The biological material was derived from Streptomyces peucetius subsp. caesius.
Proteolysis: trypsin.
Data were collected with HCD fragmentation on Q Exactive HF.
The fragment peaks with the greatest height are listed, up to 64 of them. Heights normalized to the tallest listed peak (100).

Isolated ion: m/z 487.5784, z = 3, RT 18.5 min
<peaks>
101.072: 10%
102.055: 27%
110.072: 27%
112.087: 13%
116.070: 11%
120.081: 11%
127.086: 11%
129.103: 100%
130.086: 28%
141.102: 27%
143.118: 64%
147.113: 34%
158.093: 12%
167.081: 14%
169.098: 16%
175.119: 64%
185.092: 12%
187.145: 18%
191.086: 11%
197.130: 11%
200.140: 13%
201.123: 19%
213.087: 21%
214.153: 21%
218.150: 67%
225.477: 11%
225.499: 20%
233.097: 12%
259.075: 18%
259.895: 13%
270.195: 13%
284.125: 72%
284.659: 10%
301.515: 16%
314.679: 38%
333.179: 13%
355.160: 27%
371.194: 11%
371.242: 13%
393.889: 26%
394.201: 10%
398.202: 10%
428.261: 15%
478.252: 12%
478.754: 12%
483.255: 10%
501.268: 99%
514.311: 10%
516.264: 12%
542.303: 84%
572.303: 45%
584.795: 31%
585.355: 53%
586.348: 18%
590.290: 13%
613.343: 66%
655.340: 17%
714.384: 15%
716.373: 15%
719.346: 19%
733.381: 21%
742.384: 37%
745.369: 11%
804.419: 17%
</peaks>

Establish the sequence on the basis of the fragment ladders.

Precursor m/z = 487.5784, charge = 3+, neutral mass = 1459.713 Da.

Reading the y ions from the C-terminus, with water plus a proton (19.018) as the start:
y1 147.113: +128.095 = K
y2 218.150: +71.037 = A
y3 333.179: +115.029 = D
y5 501.268: +168.089 = tentatively A + P, order unknown
y6 572.303: +71.035 = A
y7 719.346: +147.043 = M(+15.99)
The last y ion falls 741.37 short of MH+, which corresponds to a stretch that the mass alone does not identify

b ions: N-terminus first, starting mass one proton (1.007):
b2 270.195: +269.188 = tentatively L/I + R, order unknown
b3 371.242: +101.047 = T
b4 428.261: +57.019 = G
b5 542.303: +114.042 = N
b6 613.343: +71.040 = A
b7 742.384: +129.041 = E

The steps fix [269.188 Da]TGNAEM(+15.99)A[168.089 Da]DAK, where a mass stands for residues that they leave open.

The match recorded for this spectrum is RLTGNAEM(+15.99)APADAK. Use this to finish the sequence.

RL accounts for the 269.188 gap (calc. 269.185).
PA accounts for the 168.089 gap (calc. 168.090).
The peptide's calculated mass is 1459.709 Da.

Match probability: 99%
Fragment ions: 102.06 (immonium E), 112.09 (immonium R-NH3), 127.09 (b2-NH3^2), 129.10 (y1-H2O), 130.09 (y1-NH3), 147.11 (y1), 200.14 (y2-H2O), 201.12 (y2-NH3), 218.15 (y2), 270.20 (b2), 284.13 (internal PAD), 333.18 (y3), 355.16 (internal APAD), 371.24 (b3), 428.26 (b4), 483.26 (y5-H2O), 501.27 (y5), 514.31 (a5), 542.30 (b5), 572.30 (y6), 613.34 (b6), 655.34 (y7-CH4SO), 719.35 (y7), 742.38 (b7)